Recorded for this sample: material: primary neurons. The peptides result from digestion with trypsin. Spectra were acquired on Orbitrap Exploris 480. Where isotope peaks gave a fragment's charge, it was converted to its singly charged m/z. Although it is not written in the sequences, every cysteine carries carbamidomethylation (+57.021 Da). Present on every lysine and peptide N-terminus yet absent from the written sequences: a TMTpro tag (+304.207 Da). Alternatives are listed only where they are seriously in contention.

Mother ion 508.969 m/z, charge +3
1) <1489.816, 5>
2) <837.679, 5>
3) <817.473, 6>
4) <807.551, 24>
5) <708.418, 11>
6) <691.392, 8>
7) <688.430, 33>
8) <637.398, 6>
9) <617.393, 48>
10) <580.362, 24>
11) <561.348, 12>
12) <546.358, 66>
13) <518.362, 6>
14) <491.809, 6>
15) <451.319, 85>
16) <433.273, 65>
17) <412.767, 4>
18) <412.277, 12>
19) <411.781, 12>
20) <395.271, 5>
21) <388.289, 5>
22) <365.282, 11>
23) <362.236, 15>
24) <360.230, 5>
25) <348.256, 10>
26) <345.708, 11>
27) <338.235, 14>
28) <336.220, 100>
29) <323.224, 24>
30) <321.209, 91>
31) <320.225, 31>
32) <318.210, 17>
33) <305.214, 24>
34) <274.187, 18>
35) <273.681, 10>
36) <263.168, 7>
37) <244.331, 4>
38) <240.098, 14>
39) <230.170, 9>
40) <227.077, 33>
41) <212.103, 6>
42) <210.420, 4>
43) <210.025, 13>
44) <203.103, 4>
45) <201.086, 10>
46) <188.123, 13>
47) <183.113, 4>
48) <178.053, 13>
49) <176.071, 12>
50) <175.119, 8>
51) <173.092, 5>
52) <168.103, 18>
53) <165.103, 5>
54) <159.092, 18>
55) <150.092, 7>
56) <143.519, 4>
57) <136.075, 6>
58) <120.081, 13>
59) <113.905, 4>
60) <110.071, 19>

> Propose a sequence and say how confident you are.
QLAAEQEK (confidence 99%)

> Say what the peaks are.
451.319 = y1, 580.362 = y2, 708.418 = y3, 433.273 = b1, 546.358 = b2, 617.393 = b3, 688.430 = b4, 817.473 = b5, 691.392 = y3-NH3, 345.708 = y3-H2O(2+), 518.362 = a2, 305.214 = tag ion

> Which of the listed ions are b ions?
b1, b2, b3, b4 and b5.

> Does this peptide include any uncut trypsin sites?
No missed sites.